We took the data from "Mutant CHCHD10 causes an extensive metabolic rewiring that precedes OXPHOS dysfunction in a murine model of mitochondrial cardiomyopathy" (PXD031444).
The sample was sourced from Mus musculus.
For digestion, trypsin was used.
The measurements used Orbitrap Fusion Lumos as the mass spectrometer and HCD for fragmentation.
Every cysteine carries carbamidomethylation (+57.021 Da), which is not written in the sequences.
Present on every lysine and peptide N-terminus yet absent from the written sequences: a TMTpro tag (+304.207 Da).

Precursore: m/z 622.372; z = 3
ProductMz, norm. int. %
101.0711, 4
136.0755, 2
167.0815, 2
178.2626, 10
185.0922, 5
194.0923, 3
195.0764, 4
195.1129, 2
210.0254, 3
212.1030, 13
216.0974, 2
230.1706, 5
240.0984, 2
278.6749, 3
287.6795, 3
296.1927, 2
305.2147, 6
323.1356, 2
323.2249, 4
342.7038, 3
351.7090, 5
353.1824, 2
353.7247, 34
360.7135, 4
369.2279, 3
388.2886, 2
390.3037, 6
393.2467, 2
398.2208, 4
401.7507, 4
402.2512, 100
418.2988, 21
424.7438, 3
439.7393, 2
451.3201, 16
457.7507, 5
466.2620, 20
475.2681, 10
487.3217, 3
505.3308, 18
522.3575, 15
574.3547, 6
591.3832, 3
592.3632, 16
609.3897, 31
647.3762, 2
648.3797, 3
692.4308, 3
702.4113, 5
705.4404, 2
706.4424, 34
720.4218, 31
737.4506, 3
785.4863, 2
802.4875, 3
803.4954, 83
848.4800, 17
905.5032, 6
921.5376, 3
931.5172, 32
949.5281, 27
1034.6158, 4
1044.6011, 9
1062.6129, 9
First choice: ISSQQTIPPSAK
P(correct): 0.99
Mods: only the fixed ones
Molecular formula: C70[13C]14H143N17[15N]4O25
Calculated mass: 1864.0915 Da
Explained intensity: 80%
Backbone bonds with an ion: 11 of 11
Protein match: Isocitrate dehydrogenase [NAD] subunit gamma 1, mitochondrial (Idh3g, P70404)
Measured neutral mass: 1864.094 Da
Specificity: one end was not made by the enzyme
Order not fixed by the main ion series: none
Matched peaks:
- Q immonium, 101.0711
- int PS-H2O, 167.0815
- int PS, 185.0922
- int PP, 195.1129
- int SQ, 216.0974
- y3-H2O++, 296.1927
- intact tag, 305.2147
- int PPSA, 353.1824
- y4++, 353.7247
- a1+, 390.3037
- y5-H2O++, 393.2467
- y5++, 402.2512
- b1+, 418.2988
- y1+, 451.3201
- b2-H2O+, 487.3217
- b2+, 505.3308
- y2+, 522.3575
- b3-H2O+, 574.3547
- y3-H2O+, 591.3832
- b3+, 592.3632
- y3+, 609.3897
- a4+, 692.4308
- b4-H2O+, 702.4113
- y4+, 706.4424
- b4+, 720.4218
- y5-H2O+, 785.4863
- y5+, 803.4954
- b5+, 848.4800
- a6+, 921.5376
- b6-H2O+, 931.5172
- b6+, 949.5281
- a7+, 1034.6158
- b7-H2O+, 1044.6011
- b7+, 1062.6129